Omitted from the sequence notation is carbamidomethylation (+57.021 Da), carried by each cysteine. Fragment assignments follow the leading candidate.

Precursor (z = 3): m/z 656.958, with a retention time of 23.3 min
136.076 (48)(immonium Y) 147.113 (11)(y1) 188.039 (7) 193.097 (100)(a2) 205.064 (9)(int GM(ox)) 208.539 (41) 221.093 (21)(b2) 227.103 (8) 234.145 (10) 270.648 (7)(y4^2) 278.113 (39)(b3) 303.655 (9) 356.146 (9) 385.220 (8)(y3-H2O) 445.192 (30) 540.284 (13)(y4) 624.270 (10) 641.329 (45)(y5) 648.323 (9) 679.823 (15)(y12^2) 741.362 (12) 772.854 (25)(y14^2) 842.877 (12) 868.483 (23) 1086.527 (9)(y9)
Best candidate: GYGM(ox)GESGQAM(ox)NITHQQK, 0.90
Modifications: oxidation on M4 and oxidation on M11 | Chemical formula: C79H125N25O30S2 | Share of listed intensity explained: 66% | Bonds covered: 8 of 17 | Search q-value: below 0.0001 | Precursor neutral mass: 1967.852 Da | Order not fixed by the main ion series: G1-Y2, G5-E6, S7-Q9, A10-I13, H15-Q17

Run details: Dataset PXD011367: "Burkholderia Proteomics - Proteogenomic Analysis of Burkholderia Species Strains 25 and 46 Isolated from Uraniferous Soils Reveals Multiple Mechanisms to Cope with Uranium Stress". This one is from Burkholderia sp. H5.7(2011). The sample: strain: SRS-46; genome: SAMN08567954; material: cells; treatment: uranyl nitrate; dose: 1000 µM uranium; time: 1 day; medium: 4 M medium with 0.04% yeast extract. Protease used: trypsin. Data were collected on Q Exactive.